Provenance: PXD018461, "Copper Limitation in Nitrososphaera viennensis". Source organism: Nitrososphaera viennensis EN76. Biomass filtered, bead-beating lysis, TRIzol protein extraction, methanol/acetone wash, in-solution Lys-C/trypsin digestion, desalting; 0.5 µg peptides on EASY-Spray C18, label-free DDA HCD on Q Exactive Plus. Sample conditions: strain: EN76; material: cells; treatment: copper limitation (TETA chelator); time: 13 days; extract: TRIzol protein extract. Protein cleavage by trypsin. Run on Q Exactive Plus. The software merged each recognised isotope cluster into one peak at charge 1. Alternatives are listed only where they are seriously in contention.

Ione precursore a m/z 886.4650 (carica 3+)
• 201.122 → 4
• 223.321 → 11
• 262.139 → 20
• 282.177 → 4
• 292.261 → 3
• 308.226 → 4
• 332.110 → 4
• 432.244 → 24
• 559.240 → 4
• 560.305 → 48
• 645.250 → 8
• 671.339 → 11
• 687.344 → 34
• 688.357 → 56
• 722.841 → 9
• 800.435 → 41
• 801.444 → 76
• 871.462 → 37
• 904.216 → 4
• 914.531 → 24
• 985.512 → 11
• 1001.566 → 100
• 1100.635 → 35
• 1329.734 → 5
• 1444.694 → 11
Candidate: KC[+57.0215]DLGIIANQSEDIVSLLQGAGLDK
ID confidence: confident
Calculated monoisotopic mass: 2656.3742 Da
Precursor error: -0.4 ppm
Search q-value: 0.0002
Taxon: Nitrososphaera viennensis
Observed mass: 2656.373 Da
Ion assignments:
mz,ion
262.14,y2+
432.24,y4+
560.31,y6+
688.36,y7+
801.44,y8+
914.53,y9+
1001.57,y10+
1100.64,y11+
687.34,b6+
800.44,b7+
871.46,b8+
985.51,b9+
1444.69,b13+
722.84,b13++
671.34,y7-NH3+
201.12,internal SL
332.11,internal SED